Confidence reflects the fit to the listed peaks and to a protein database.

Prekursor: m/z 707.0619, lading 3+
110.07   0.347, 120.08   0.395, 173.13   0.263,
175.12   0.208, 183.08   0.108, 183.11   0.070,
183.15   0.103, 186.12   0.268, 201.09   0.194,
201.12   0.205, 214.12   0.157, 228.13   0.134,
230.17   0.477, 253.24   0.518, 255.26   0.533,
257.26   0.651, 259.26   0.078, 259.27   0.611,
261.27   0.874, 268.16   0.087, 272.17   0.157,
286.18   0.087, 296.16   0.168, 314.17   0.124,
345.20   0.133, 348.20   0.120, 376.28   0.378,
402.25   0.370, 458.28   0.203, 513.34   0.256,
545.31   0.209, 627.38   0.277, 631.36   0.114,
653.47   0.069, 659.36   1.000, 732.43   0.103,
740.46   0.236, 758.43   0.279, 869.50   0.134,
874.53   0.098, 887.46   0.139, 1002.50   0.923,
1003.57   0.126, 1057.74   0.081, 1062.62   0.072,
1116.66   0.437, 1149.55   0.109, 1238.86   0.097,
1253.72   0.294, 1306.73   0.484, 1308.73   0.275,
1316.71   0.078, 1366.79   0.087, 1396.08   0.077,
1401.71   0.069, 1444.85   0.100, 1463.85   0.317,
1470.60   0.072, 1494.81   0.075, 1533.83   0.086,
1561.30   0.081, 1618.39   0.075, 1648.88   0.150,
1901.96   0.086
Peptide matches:
#1 [Acetyl]-ASINVEPLHLEK[TMT6plex]DINR 99%
Chemical formula: C90[13C]4H156N25[15N]O29
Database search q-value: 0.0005
Protein's organism: Mytilus galloprovincialis
Peak identities:
230.17 → intact tag
1116.66 → y7
402.25 → y3
110.07 → imm(H)
1463.85 → y10
1253.72 → y8
175.12 → y1
201.09 → b2
296.16 → b3-H2O
1003.57 → y6
314.17 → b3
348.20 → PLH internal
183.08 → b2-H2O
732.43 → y10^2+
874.53 → y5
286.18 → a3
1366.79 → y9

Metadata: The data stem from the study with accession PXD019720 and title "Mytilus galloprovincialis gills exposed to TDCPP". Biological source: Mytilus galloprovincialis. Experimental condition: run type: fraction series; material: gills; mixed conditions: control, solvent control (acetone) and TDCPP 10 µg/L at 7 and 28 days; extract: high pH reversed-phase peptide fraction; fraction: fraction 3. Proteins were proteolysed with trypsin. The measurements were made on LTQ Orbitrap Elite.